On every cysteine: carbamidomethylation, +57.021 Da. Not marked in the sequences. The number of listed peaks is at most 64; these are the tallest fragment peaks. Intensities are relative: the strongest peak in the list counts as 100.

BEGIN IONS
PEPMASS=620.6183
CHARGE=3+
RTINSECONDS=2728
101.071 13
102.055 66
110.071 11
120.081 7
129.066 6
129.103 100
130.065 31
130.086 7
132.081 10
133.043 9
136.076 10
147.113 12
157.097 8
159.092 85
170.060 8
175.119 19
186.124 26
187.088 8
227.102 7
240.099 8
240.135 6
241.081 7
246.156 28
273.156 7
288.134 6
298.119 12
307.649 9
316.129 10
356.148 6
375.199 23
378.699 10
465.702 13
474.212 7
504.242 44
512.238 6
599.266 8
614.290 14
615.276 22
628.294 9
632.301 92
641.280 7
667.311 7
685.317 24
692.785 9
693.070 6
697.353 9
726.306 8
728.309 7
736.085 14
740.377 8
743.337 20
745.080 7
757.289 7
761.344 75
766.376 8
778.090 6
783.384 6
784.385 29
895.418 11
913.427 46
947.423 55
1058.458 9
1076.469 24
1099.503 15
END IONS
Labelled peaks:
m/z 101.071: immonium Q
m/z 102.055: immonium E
m/z 129.103: GV-CO internal
m/z 157.097: GV internal
m/z 159.092: immonium W
m/z 175.119: y1
m/z 186.124: b2
m/z 227.102: PE internal
m/z 246.156: y2
m/z 273.156: b3
m/z 288.134: EW-CO internal
m/z 298.119: EW-H2O internal
m/z 307.649: y5-H2O²⁺
m/z 316.129: EW internal
m/z 356.148: PEE internal
m/z 375.199: y3
m/z 465.702: y7-NH3²⁺
m/z 474.212: y7²⁺
m/z 504.242: y4
m/z 512.238: PEEGV internal
m/z 614.290: y5-H2O
m/z 615.276: y5-NH3
m/z 628.294: b6
m/z 632.301: y5
m/z 641.280: PEEGVE internal
m/z 667.311: b7-H2O
m/z 685.317: b7
m/z 761.344: y6
m/z 766.376: b8-H2O
m/z 784.385: b8
m/z 895.418: b9-H2O
m/z 913.427: b9
m/z 947.423: y7
m/z 1058.458: y8-H2O
m/z 1076.469: y8
m/z 1099.503: b10
Proposed peptide: GKSPEEGVEWEQEEAR (confidence 0.99)
Formula: C78H118N22O31
Precursor mass error: -0.1 ppm
Intensity explained: 78%
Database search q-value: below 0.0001
Measured neutral mass: 1858.833 Da
Order not shown by the fragments: G1-K2, P4-E6

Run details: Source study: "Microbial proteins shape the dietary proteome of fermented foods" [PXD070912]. Experimental condition: material: tempeh; extract: SDS lysate, S-Trap tryptic peptides. For digestion, trypsin was used. Note that the data were acquired on Orbitrap Exploris 480 with HCD fragmentation.